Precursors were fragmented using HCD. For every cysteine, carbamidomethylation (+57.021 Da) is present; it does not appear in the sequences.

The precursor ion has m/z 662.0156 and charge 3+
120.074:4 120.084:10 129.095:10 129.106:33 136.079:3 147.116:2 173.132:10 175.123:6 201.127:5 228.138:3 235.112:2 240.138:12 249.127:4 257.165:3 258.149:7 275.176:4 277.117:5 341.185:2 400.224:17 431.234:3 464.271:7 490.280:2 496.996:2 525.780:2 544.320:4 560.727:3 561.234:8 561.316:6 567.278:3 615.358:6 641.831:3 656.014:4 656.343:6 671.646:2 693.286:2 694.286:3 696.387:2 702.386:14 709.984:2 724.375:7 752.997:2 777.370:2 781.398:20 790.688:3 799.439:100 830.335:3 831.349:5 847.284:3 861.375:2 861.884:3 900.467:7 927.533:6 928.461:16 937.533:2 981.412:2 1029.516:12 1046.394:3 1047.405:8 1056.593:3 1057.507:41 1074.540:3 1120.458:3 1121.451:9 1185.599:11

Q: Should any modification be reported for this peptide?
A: Negative.

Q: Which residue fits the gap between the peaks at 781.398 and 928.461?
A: The match is phenylalanine (F): gap 147.063, residue mass 147.068.

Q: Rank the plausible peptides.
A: RGIYAYGFEKPSAIQQR [0.99]

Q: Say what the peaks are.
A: 431.234 = y3; 544.320 = y4; 615.358 = y5; 702.386 = y6; 799.439 = y7; 400.224 = y7++; 927.533 = y8; 464.271 = y8++; 490.280 = b4; 561.316 = b5; 724.375 = b6; 781.398 = b7; 928.461 = b8; 1057.507 = b9; 1185.599 = b10; 641.831 = b11++; 900.467 = a8; 1029.516 = a9; 656.014 = precursor-H2O+++; 656.343 = precursor-NH3+++; 277.117 = internal FE

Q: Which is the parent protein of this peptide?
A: Eukaryotic initiation factor 4A-I (EIF4A1, P60842), residues 45 to 61; the same sequence is also encoded elsewhere (other genes: 2).

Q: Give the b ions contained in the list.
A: b4, b5, b6, b7, b8, b9, b10 and b11.

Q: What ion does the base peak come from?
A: At m/z 799.439 the ion is y7, which denotes the last 7 residues (PSAIQQR), charge 1+.